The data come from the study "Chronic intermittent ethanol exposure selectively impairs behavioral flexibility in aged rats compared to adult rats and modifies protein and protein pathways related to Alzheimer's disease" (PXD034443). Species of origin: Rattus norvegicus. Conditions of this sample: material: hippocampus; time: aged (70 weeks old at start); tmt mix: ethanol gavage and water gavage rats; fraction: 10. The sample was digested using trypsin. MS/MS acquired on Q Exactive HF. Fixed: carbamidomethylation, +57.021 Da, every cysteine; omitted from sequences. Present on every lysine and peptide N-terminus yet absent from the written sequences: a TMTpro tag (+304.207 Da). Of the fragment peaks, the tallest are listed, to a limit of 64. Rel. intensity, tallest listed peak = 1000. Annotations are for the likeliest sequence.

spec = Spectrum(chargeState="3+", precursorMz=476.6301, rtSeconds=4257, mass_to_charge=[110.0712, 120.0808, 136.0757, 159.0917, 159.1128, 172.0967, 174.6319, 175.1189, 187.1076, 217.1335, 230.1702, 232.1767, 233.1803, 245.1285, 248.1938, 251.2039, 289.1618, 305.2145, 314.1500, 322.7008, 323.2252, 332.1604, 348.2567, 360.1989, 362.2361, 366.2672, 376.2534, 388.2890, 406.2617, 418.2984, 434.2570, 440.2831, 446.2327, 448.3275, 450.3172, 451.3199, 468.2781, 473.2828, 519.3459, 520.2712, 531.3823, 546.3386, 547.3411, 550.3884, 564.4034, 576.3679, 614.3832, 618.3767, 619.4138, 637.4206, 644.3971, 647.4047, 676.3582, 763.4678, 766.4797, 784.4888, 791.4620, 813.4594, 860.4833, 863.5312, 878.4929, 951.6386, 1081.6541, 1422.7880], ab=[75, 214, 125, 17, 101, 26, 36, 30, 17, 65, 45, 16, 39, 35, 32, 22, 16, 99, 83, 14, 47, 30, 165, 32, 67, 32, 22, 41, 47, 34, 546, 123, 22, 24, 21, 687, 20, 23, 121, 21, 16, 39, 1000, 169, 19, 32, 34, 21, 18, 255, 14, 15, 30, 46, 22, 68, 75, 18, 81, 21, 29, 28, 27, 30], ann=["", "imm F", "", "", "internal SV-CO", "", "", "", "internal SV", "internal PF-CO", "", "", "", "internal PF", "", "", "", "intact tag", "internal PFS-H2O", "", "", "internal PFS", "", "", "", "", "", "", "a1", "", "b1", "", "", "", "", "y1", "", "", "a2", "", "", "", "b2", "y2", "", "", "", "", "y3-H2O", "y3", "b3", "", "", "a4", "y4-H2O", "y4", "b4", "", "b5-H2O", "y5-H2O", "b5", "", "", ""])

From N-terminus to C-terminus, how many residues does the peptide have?
It contains 7 residues.

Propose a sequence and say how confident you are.
- EIPFSVK: 0.90
- ELPFSVK: 0.10
Mass alone cannot separate the I and L versions.

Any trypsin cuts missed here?
Zero.

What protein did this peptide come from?
Zinc finger, MYND-type containing 8 (Zmynd8, A0A8I5XZV4), residues 358 to 364; number of other genes with the same peptide: 2.